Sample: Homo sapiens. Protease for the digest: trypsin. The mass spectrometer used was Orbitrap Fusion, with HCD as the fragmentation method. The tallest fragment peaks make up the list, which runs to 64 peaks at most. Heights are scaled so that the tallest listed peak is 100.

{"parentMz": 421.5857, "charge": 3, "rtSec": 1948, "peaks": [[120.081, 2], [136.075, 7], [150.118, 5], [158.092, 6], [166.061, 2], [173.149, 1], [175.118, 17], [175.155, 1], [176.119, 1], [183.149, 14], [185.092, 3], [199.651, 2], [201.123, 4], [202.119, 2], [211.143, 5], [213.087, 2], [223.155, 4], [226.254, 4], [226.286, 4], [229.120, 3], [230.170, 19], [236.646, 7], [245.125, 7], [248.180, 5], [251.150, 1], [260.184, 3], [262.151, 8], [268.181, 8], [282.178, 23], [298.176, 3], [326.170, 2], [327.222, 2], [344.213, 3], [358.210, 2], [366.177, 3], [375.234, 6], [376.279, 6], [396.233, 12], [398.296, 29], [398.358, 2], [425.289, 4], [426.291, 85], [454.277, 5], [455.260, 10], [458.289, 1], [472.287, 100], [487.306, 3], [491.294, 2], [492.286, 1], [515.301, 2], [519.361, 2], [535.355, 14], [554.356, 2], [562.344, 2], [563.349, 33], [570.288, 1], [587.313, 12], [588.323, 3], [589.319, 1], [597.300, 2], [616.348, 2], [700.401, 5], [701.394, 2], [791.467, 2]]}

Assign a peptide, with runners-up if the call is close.
[TMT6plex]-PVHIDPISR, 0.99

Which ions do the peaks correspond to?
472.287 (y4); 426.291 (b2); 563.349 (b3); 398.296 (a2); 282.178 (b3 2+); 230.170 (intact tag); 175.118 (y1); 183.149 (int PI-CO); 535.355 (a3); 587.313 (y5); 396.233 (b5 2+); 455.260 (y4-NH3); 262.151 (y2); 236.646 (y4 2+); 245.125 (y2-NH3); 375.234 (y3); 158.092 (y1-NH3); 211.143 (int PI); 454.277 (y4-H2O); 700.401 (y6); 201.123 (int IS); 223.155 (int HI-CO); 298.176 (int PIS); 366.177 (int HID); 229.120 (int ID); 185.092 (int DP-CO); 327.222 (b1); 213.087 (int DP); 358.210 (y3-NH3); 326.170 (int IDP); 791.467 (b5); 251.150 (int HI); 570.288 (y5-NH3)